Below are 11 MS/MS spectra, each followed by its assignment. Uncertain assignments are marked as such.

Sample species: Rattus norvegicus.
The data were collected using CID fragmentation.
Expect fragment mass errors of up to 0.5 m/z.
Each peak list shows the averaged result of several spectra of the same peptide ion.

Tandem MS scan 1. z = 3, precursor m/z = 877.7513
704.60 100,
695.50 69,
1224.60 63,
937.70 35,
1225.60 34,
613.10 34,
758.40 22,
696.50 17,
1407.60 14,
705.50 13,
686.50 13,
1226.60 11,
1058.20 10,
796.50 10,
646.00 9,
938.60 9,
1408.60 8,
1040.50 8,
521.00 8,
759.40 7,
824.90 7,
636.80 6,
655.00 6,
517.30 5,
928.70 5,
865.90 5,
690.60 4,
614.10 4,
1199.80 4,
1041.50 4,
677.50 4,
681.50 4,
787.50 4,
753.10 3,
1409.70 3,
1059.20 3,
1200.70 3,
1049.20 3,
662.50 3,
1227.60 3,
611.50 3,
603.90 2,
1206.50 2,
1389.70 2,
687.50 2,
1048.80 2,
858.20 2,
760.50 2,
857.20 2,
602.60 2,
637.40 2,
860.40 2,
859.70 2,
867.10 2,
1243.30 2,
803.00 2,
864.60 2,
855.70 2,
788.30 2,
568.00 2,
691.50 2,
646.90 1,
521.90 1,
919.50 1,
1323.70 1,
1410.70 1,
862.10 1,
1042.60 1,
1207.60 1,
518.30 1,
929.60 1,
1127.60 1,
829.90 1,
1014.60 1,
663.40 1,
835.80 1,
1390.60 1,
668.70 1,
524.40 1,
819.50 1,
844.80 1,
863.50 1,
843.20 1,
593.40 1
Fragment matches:
ion	m/z
y5+	517.30
y5+ isotope	518.30
y13++	613.10
b15-H2O++	646.00
b15++	655.00
y14++	662.50
b16-H2O++	695.50
b16++	704.60
y8+	758.40
y8+ isotope	759.40
b18-H2O++	787.50
b18++	796.50
b21++	937.70
y11+	1040.50
y11+ isotope	1041.50
b24++	1058.20
y13-H2O+	1206.50
y13-H2O+ isotope	1207.60
y13+	1224.60
y13+ isotope	1225.60
b16+	1407.60
b16+ isotope	1408.60
First choice: GSHAHSGPTSAGSSSVPSPGQPGSPSVSK, probability 99%
Molecular formula: C108H171N35O42; Stretches of unproven order: G1-S15, P17-S18, P19-Q21, P22-S24, P25-K29

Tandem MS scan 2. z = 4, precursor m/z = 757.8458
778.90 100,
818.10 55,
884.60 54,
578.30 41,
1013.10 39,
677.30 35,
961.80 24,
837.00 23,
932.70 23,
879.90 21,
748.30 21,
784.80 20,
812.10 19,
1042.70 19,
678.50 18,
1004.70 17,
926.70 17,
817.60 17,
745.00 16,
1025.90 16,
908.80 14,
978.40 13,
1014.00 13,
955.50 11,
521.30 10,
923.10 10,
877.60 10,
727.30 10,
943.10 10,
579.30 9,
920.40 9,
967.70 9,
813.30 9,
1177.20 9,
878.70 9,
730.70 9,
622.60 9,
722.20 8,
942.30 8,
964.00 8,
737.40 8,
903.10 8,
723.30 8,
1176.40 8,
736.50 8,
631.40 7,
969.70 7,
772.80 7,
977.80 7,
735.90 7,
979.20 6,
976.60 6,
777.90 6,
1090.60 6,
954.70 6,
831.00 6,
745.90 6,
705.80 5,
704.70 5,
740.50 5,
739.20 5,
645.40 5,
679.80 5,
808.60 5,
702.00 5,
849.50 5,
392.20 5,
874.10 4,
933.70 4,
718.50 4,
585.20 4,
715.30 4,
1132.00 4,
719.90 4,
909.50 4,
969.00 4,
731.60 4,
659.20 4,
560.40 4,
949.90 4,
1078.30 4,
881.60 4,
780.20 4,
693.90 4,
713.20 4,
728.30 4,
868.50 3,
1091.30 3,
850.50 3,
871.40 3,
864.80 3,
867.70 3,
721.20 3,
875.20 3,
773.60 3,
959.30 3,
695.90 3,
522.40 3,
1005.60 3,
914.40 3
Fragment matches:
ion	m/z
y4+	392.20
y5+	521.30
y5+ isotope	522.40
y6+	578.30
y6+ isotope	579.30
y7+	677.30
y8+	748.30
b25+++ or y26-H2O+++	818.10
b26+++	837.00
b18++	884.60
y18++	914.40
b29+++ or b19++	932.70
y19++	949.90
y10+	978.40
b21++	1025.90
First choice: KDEGEGAEASVGAGDHQEPSVETAVGESASK, probability 98%
Molecular formula: C122H194N36O54; Stretches of unproven order: K1-G12, G14-E18, P19-V21, E22-T23, S28-K31

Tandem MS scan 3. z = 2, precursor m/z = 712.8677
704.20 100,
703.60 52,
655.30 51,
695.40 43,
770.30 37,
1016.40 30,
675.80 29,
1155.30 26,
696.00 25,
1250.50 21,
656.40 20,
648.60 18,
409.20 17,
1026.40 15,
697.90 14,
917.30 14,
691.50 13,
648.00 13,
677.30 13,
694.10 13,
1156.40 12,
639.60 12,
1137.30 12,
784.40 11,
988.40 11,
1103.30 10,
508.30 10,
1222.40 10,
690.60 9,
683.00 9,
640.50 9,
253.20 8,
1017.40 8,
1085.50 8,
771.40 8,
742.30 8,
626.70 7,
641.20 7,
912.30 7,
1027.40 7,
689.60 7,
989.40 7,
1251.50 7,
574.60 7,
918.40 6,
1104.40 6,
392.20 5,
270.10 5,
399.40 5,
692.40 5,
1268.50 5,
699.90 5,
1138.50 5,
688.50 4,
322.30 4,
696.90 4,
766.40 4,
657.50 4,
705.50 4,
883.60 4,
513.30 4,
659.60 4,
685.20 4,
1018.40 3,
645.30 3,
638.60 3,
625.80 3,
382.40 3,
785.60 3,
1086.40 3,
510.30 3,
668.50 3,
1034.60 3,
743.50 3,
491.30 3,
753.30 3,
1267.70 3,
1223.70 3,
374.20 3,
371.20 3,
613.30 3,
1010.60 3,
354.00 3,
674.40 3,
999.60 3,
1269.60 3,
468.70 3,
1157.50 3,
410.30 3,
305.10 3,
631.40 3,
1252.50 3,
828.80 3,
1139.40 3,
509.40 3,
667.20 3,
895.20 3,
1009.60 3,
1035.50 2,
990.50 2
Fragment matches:
ion	m/z
b2-NH3+	253.20
b2+	270.10
y2-NH3+	305.10
a3+	371.20
y3-NH3+	392.20
y3+	409.20
y3+ isotope	410.30
y4+	508.30
y4+ isotope	509.40
b4+	513.30
a5+	613.30
b5+	641.20
y5+	655.30
precursor-H2O++	704.20
a6+	742.30
b6-NH3+	753.30
b6+	770.30
b6+ isotope	771.40
y6+	784.40
y6+ isotope	785.60
y7+	912.30
b7+	917.30
b7+ isotope	918.40
a8+	988.40
b8+	1016.40
b8+ isotope	1017.40
y8+	1026.40
y8+ isotope	1027.40
b9-H2O+	1085.50
b10+	1250.50
b10+ isotope	1251.50
First choice: LRENQEFVSFR, probability 99%
Molecular formula: C63H97N19O19; Stretches of unproven order: L1-R2, S9-F10

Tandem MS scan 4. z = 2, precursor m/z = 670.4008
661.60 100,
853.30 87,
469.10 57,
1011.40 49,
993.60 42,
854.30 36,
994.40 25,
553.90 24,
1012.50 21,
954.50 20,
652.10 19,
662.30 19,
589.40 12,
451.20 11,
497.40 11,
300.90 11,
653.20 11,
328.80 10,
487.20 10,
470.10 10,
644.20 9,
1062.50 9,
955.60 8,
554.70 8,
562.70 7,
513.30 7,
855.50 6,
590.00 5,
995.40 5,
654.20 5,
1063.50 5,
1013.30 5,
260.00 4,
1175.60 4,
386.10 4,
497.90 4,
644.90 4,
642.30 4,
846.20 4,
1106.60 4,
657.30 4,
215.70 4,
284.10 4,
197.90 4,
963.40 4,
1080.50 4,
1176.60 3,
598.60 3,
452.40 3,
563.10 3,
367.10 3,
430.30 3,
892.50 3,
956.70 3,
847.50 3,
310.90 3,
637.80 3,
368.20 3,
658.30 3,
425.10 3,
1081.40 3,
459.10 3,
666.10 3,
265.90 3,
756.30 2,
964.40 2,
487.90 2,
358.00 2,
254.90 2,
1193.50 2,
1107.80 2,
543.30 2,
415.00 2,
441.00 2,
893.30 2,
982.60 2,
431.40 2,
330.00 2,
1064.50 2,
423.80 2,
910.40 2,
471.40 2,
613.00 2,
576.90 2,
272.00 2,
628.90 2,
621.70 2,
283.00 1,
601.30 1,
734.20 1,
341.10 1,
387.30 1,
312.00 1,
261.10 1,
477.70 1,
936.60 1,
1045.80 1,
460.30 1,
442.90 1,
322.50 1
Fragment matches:
ion	m/z
b3-H2O+	197.90
y2+	260.00
a4+	300.90
b4-H2O+	310.90
b4+	328.80
a5+	358.00
b5+	386.10
b5+ isotope	387.30
y4+	430.30
a6+	459.10
b6-H2O+	469.10
b6-H2O+ isotope	470.10
b6+	487.20
y10-H2O++	497.40
y5+	543.30
y11-H2O++	553.90
y11++	562.70
y12-H2O++	589.40
y6+	657.30
precursor-H2O++	661.60
precursor-NH3++	662.30
y7+	756.30
y8+	853.30
y8+ isotope	854.30
y9+	954.50
y9+ isotope	955.60
b11-H2O+	963.40
y10+	1011.40
y10+ isotope	1012.50
b12-H2O+	1062.50
b12+	1080.50
b12+ isotope	1081.40
y11-H2O+	1106.60
b13-H2O+	1175.60
b13+	1193.50
First choice: GSALGTPVNLAVLK, probability 99%
Molecular formula: C60H106N16O18; Stretches of unproven order: G1-A3, A11-V12

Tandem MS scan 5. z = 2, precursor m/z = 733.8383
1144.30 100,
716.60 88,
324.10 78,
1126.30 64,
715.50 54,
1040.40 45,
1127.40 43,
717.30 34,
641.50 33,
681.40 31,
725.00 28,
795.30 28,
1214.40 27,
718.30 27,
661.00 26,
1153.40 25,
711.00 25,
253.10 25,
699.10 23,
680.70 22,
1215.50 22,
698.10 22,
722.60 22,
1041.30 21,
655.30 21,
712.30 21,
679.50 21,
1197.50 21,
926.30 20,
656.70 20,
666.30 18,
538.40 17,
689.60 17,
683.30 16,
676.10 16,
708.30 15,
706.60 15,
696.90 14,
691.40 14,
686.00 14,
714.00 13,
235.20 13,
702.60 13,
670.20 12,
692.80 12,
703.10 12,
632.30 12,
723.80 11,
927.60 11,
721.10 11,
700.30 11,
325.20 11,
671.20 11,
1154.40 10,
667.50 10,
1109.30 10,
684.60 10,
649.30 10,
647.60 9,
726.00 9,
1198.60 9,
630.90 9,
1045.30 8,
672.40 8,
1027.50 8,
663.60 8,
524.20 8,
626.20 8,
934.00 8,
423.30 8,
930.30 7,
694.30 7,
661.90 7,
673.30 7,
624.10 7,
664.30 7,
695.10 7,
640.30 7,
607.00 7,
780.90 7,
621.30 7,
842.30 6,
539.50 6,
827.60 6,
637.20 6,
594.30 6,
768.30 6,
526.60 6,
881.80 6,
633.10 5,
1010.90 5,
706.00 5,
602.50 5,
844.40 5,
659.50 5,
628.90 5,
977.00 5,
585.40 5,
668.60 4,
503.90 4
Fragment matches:
ion	m/z
y2+	253.10
y3+	324.10
y4+	423.30
b5-NH3+	524.20
y11++	641.50
b6-NH3+	655.30
y6+	666.30
precursor-H2O++	725.00
y7+	795.30
y8+	926.30
y9+	1040.40
y9+ isotope	1041.30
y10+	1153.40
y10+ isotope	1154.40
b11-NH3+	1197.50
b11-NH3+ isotope	1198.60
b11+	1214.40
b11+ isotope	1215.50
First choice: NAQLNMEQDVAPH, probability 99%
Molecular formula: C60H95N19O22S; Stretches of unproven order: N1-A2, Q8-D9, P12-H13

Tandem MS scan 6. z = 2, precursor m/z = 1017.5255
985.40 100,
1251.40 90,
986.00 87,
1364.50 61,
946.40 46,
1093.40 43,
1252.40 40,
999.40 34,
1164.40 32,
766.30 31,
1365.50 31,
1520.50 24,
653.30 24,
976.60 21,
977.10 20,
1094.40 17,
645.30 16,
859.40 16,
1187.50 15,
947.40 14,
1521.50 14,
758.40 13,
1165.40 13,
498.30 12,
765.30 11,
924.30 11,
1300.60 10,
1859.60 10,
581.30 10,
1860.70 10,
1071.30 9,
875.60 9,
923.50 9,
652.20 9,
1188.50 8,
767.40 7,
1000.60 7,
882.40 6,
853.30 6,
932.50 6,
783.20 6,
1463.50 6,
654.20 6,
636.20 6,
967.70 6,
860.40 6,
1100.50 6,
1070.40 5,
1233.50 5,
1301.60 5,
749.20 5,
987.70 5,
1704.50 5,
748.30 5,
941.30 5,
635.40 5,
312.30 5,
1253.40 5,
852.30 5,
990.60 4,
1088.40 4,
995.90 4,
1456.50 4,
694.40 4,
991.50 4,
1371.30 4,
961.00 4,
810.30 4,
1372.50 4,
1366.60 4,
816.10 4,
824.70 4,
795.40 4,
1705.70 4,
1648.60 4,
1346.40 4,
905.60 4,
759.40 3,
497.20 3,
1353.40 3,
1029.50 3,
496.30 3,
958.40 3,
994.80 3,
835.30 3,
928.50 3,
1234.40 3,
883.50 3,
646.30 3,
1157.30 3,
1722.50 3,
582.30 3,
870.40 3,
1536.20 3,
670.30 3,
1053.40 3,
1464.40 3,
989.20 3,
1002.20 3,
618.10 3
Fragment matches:
ion	m/z
b5-H2O+	496.30
b5-NH3+	497.20
y4+	498.30
y5+	645.30
y5+ isotope	646.30
b7-H2O+	652.20
b7-NH3+	653.30
b7-NH3+ isotope	654.20
b7+	670.30
y6+	758.40
y6+ isotope	759.40
b8-H2O+	765.30
b8-NH3+	766.30
b8-NH3+ isotope	767.40
b8+	783.20
b9-H2O+	852.30
b9-NH3+	853.30
y7+	859.40
y7+ isotope	860.40
b9+	870.40
y16++	875.60
b10-H2O+ or y17-H2O++	923.50
b10-NH3+	924.30
y8-H2O+	928.50
y17++	932.50
b10+	941.30
y8+	946.40
y8+ isotope	947.40
y18++	961.00
b11-H2O+	1070.40
b11-NH3+	1071.30
b11+	1088.40
y9+	1093.40
y9+ isotope	1094.40
y10+	1164.40
y10+ isotope	1165.40
y11-H2O+	1233.50
y11+	1251.40
y11+ isotope	1252.40
y12+	1364.50
y12+ isotope	1365.50
y14+	1520.50
y14+ isotope	1521.50
y15+	1648.60
b18+	1859.60
b18+ isotope	1860.70
First choice: LGNTQGVISAFSTIM(+15.99)SVHR, probability 99%
Molecular formula: C87H144N26O28S; Stretches of unproven order: G6-V7, S16-H18

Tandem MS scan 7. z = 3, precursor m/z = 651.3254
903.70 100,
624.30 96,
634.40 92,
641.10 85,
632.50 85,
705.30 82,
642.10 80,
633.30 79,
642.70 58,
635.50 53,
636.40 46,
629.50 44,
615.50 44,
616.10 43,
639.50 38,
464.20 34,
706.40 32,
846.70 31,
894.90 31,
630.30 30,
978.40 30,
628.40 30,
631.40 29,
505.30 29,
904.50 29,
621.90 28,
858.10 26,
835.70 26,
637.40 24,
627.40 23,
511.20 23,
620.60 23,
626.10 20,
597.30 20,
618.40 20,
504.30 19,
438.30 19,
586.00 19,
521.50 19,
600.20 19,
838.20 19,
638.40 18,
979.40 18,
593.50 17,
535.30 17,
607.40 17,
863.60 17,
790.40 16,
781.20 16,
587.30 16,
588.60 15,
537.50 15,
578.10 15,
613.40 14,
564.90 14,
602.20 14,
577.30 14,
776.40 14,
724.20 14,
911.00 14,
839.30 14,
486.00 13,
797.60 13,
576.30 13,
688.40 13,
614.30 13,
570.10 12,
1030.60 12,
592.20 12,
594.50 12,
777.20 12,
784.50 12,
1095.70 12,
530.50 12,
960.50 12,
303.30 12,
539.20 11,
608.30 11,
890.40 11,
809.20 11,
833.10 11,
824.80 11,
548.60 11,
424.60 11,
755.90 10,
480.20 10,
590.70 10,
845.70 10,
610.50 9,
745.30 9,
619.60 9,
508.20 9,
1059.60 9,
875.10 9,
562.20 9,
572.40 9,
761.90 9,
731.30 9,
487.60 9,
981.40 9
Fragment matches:
ion	m/z
b8++	438.30
b4+	464.20
y4+	505.30
y10++	539.20
b12++	624.30
y5+	634.40
y6+	705.30
y6+ isotope	706.40
b7-NH3+ or y14++	745.30
y7+	776.40
y16++ or b16++	846.70
b17++	903.70
y9+	978.40
y9+ isotope	979.40
First choice: KMGFPSNIVDSAAENMIK, probability 99%
Molecular formula: C84H138N22O27S2; Stretches of unproven order: K1-F4, P5-I8, D10-S11, N15-I17

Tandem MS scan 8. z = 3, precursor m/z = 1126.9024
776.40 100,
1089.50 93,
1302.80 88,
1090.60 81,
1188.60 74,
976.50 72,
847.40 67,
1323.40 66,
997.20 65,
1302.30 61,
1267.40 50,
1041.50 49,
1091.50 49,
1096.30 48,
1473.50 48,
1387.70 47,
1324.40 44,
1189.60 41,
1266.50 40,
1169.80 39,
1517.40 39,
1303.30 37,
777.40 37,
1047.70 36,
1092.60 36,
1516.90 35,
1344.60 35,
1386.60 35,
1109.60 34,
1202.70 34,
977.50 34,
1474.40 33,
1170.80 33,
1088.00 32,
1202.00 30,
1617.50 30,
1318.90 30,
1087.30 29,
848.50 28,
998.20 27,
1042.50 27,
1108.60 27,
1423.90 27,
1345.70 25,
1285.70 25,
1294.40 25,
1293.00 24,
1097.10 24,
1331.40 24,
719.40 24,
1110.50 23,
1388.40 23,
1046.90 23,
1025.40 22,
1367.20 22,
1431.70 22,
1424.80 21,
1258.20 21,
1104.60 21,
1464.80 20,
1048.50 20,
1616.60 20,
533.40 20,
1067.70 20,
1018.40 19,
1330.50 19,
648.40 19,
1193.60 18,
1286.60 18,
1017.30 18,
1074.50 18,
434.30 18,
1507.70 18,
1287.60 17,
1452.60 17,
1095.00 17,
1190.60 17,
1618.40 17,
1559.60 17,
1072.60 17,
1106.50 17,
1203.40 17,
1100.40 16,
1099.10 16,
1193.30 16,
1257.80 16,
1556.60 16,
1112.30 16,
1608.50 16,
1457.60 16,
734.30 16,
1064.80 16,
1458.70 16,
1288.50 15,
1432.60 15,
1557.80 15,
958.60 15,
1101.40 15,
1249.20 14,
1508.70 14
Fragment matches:
ion	m/z
y4+	434.30
y5+	533.40
y6+	648.40
y7+	719.40
b6+	734.30
y8+	776.40
y8+ isotope	777.40
y9+	847.40
y9+ isotope	848.50
y10+	976.50
y10+ isotope	977.50
y20++	997.20
b18++	1018.40
b9+	1041.50
b9+ isotope	1042.50
y21++	1047.70
y11+	1089.50
y11+ isotope	1090.60
b20++	1096.30
y23++	1169.80
y12+	1188.60
y12+ isotope	1189.60
b22++	1202.00
b23++	1266.50
b11+	1285.70
b11+ isotope	1286.60
b24++	1302.30
y26++	1323.40
y14+	1344.60
y14+ isotope	1345.70
b12+	1386.60
y27++	1387.70
b27++	1423.90
y15+	1431.70
y15+ isotope	1432.60
b28++	1473.50
b29++	1516.90
First choice: GQYQEKPPLPFTPGMEFSGVVLEAGADVSTVK, probability 99%
Molecular formula: C153H236N36O48S; Stretches of unproven order: G1-E5, P7-L9, P10-F11, P13-F17, G19-V20, T30-K32

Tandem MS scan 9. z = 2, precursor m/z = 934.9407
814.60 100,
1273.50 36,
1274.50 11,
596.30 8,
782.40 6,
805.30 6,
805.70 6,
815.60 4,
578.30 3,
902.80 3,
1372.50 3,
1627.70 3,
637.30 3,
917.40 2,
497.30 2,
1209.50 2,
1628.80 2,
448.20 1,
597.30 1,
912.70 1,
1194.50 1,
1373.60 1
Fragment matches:
ion	m/z
b6-H2O+	578.30
b6+	596.30
b6+ isotope	597.30
y12++	637.30
y16-H2O++	805.30
y16++	814.60
y12+	1273.50
y12+ isotope	1274.50
y16+	1627.70
y16+ isotope	1628.80
First choice: IQPGTVPGC(+57.02)NNSM(+15.99)PAGPR, probability 60%

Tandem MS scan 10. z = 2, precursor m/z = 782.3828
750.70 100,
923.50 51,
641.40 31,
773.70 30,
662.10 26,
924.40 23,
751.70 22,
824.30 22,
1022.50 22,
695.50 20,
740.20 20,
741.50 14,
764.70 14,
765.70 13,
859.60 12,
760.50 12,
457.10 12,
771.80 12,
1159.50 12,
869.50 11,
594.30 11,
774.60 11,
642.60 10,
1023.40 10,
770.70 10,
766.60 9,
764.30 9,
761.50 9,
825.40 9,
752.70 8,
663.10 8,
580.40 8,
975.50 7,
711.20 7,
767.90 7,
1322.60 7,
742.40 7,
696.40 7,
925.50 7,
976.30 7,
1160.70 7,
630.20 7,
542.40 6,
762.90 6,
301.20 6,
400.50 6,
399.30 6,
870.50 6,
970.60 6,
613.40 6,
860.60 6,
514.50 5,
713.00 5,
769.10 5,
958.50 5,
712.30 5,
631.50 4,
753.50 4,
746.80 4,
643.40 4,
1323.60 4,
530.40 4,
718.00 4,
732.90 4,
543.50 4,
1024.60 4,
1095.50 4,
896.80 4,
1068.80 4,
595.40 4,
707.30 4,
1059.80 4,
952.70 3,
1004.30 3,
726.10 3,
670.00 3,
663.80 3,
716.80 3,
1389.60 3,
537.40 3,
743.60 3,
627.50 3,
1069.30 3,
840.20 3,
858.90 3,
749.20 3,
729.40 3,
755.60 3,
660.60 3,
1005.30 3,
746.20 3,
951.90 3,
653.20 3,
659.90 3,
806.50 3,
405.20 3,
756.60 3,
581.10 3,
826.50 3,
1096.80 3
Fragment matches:
ion	m/z
b3+	405.20
y5+	537.40
b4+	542.40
y6+	594.30
y6+ isotope	595.40
a5+	613.40
b5+	641.40
b5+ isotope	642.60
y12++	662.10
b13++ or y7+	695.50
precursor-H2O++	773.70
y8+	824.30
y8+ isotope	825.40
b7+	869.50
b7+ isotope	870.50
y9+	923.50
y9+ isotope	924.40
b8+	970.60
y10+	1022.50
y10+ isotope	1023.40
y11+	1159.50
y11+ isotope	1160.70
y12+	1322.60
y12+ isotope	1323.60
b13+	1389.60
First choice: IQYHVVETGSM(+15.99)GAR, probability 99%
Molecular formula: C66H106N20O22S; Stretches of unproven order: I1-Q2, S10-A13

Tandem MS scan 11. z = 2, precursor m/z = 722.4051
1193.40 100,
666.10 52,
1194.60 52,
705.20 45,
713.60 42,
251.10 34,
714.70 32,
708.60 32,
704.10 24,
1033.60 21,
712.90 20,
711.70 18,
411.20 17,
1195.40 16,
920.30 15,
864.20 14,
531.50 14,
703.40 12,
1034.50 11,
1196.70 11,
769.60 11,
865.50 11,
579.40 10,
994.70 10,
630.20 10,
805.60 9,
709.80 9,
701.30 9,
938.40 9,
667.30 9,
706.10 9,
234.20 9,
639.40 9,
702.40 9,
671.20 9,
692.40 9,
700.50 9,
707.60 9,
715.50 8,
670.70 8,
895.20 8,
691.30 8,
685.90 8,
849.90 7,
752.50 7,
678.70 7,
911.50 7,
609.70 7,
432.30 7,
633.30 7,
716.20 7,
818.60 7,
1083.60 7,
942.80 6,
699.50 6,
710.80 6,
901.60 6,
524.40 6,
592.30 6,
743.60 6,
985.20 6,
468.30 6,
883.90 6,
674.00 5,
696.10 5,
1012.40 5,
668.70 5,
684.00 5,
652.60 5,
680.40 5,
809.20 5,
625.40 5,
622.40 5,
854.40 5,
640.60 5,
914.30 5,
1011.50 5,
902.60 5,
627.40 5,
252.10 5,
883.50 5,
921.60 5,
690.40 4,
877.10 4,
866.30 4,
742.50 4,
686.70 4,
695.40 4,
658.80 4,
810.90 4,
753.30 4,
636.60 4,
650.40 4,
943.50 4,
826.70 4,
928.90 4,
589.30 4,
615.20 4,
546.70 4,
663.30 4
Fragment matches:
ion	m/z
b2+	251.10
b3+	411.20
y4+	432.30
b4+	524.40
y5+	579.40
b5+	639.40
b5+ isotope	640.60
y11++	666.10
y6+	692.40
precursor-H2O++	713.60
b6+	752.50
y7+	805.60
b7+	865.50
y8+	920.30
b8+	1012.40
y9+	1033.60
y9+ isotope	1034.50
b9+	1083.60
y10+	1193.40
y10+ isotope	1194.60
b10+	1196.70
First choice: IHC(+57.02)LDILFALTK, probability 99%
Molecular formula: C67H110N16O17S; Stretches of unproven order: T11-K12